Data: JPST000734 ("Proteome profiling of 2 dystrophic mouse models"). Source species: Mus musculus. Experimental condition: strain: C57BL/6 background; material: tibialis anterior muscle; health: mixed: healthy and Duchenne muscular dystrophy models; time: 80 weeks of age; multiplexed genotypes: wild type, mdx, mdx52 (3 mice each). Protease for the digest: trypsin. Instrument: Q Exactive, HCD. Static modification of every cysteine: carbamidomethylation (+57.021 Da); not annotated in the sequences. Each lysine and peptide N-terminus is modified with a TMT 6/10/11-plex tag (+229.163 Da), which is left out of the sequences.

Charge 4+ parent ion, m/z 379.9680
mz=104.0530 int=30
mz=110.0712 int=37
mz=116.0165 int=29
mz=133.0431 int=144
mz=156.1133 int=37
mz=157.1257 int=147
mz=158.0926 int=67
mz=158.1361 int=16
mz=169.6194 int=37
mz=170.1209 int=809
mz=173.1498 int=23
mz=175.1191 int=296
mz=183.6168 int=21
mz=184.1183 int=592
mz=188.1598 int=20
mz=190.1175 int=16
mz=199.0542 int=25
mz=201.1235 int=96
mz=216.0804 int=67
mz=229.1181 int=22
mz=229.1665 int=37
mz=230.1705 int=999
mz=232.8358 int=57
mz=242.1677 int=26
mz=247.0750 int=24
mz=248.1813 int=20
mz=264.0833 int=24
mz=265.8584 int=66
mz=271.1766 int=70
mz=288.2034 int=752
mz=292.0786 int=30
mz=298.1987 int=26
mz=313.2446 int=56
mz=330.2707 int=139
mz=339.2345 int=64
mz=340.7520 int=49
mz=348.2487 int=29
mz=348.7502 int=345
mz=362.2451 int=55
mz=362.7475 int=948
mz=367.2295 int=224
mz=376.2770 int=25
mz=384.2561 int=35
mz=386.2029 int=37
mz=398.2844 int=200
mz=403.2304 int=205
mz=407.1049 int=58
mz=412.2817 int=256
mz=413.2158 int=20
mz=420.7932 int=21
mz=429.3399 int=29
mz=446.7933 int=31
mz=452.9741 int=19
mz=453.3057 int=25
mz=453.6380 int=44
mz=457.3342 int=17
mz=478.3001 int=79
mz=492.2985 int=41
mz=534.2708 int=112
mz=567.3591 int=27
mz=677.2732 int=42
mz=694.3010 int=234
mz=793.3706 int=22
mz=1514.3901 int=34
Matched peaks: 230.1705 (intact tag); 362.7475 (b(2)++); 288.2034 (y(2)+); 184.1183 (b(1)++); 175.1191 (y(1)+); 412.2817 (b(3)++); 694.3010 (y(5)+); 367.2295 (b(1)+); 403.2304 (y(3)+); 133.0431 (Imm-C(cam)); 534.2708 (y(4)+); 201.1235 (int. DL-CO); 271.1766 (y(2)-NH3+); 158.0926 (y(1)-NH3+); 339.2345 (a(1)+); 407.1049 (int. CMD); 677.2732 (y(5)-NH3+); 492.2985 (b(4)++); 110.0712 (Imm-H); 386.2029 (y(3)-NH3+); 104.0530 (Imm-M); 292.0786 (int. CM); 429.3399 (int. KV-CO); 242.1677 (b(2)+++); 247.0750 (int. MD); 264.0833 (int. CM-CO); 793.3706 (y(6)+); 229.1181 (int. DL); 457.3342 (int. KV)
Hits:
1) HKVCMDLR [firm, 99%]
Elemental formula: C59[13C]8H115N17[15N]2O16S2; Monoisotopic mass: 1515.8420 Da; Precursor mass error: +0.6 ppm; Explained intensity: 67%; Bonds covered: 7 of 7; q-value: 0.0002; From protein: Troponin I, fast skeletal muscle (Tnni2, P13412); Position in protein: 131-138; Residues the ladder does not order: none